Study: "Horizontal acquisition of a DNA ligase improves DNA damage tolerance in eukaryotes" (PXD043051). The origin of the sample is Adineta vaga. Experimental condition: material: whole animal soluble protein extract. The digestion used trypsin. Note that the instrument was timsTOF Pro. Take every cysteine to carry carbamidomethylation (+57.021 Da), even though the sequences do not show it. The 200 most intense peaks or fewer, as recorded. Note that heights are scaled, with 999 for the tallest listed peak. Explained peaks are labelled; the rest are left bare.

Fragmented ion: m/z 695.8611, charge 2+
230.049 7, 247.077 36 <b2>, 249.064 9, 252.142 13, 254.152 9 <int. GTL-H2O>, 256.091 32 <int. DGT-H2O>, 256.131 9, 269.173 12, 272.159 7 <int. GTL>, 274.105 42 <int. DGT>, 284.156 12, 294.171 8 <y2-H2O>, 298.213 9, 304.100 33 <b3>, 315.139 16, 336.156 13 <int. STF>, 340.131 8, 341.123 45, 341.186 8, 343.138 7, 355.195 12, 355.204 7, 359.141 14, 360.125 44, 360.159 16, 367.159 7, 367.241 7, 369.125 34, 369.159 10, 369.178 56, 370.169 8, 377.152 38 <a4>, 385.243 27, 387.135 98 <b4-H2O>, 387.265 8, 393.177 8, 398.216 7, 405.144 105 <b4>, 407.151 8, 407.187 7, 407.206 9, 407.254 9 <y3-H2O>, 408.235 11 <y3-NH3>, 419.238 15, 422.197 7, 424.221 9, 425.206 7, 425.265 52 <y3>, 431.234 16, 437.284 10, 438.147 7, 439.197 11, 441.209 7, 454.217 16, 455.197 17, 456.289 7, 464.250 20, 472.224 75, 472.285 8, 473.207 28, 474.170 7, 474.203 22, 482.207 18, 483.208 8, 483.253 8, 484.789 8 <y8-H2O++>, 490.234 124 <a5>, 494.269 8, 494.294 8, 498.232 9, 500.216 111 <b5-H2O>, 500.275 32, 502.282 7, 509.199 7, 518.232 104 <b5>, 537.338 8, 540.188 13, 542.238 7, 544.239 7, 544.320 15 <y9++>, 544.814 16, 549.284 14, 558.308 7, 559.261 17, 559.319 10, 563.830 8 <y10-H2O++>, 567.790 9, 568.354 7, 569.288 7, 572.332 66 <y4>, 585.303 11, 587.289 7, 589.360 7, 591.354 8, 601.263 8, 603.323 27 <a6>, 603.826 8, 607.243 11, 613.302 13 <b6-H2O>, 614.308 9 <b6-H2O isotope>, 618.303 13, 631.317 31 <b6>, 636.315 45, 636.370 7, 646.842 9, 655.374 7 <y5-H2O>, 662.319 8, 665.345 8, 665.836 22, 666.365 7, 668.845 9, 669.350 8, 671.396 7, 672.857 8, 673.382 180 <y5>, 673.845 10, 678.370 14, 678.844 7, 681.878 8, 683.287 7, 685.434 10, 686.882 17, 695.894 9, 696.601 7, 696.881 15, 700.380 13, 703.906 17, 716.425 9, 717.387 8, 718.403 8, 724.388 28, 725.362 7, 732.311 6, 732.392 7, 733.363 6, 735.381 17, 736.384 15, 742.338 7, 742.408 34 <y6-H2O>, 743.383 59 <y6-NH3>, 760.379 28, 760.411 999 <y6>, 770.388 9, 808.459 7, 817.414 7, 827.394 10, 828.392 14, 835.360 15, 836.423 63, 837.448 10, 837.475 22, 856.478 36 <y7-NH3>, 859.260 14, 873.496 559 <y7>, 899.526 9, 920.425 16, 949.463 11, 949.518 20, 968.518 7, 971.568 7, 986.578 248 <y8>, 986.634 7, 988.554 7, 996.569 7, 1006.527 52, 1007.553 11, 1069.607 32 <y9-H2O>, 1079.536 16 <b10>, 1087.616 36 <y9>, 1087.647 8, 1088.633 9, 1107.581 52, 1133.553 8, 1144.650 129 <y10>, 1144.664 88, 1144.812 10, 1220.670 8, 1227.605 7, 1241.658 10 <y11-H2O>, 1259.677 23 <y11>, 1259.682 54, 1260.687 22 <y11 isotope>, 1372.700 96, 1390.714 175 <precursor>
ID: MDGTLISTFLHR
Match confidence: 99%
Lower-ranked matches: none found
Formula: C61H99N17O18S; Calculated monoisotopic mass: 1389.7075 Da; Precursor error: +0.1 ppm; Bonds covered: 10 of 11; Measured neutral mass: 1389.708 Da
Likely also present: VALTGLTVAENFR [z=2] - b4 385.243, y5 636.315, y6 735.381, y7 836.423, y8 949.518, y10 1107.581, y11 1220.670